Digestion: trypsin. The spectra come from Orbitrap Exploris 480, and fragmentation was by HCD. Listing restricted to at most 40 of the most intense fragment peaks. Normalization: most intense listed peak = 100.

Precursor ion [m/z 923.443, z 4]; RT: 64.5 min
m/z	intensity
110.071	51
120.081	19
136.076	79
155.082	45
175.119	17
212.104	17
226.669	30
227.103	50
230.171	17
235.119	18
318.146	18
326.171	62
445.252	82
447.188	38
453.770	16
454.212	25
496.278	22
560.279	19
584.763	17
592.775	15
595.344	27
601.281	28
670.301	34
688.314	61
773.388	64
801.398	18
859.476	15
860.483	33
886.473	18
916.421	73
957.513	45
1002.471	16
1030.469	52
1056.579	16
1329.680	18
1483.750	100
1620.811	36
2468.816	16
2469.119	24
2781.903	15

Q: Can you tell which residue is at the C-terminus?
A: That is arginine (R).

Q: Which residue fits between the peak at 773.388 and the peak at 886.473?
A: The two peaks differ by 113.085; this matches leucine or isoleucine (L/I), residue mass 113.084.

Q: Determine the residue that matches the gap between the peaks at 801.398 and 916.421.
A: The spacing comes out at 115.023. That corresponds to aspartate (D), residue mass 115.027.

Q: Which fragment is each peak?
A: 175.119: y1, 445.252: y4, 560.279: y5, 773.388: y8, 886.473: y9, 957.513: y10, 1056.579: y11, 1329.680: y14, 1483.750: y16, 1620.811: y17, 454.212: b1, 601.281: b2, 688.314: b3, 801.398: b4, 916.421: b5, 1030.469: b6, 670.301: b3-H2O, 1002.471: a6, 155.082: int PG, 212.104: int NP, 227.103: int EP, 235.119: int HP, 318.146: int PGY, 326.171: int PEV, 447.188: int PGYE, 496.278: int PEVVA, 595.344: int PEVVAV, 110.071: immonium H, 120.081: immonium F, 136.076: immonium Y

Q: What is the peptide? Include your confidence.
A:
* (tmtpro)-C(mmts)FSIDNPGYEPEVVAVHPGGDTVAIGGVDGNVR, secure, 99%

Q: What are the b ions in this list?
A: b1, b2, b3, b4, b5 and b6.

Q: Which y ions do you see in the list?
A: y1, y4, y5, y8, y9, y10, y11, y14, y16 and y17.

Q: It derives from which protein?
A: WD repeat-containing protein 1 (WDR1, O75083), residues 438 to 470.

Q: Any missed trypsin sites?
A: None were missed.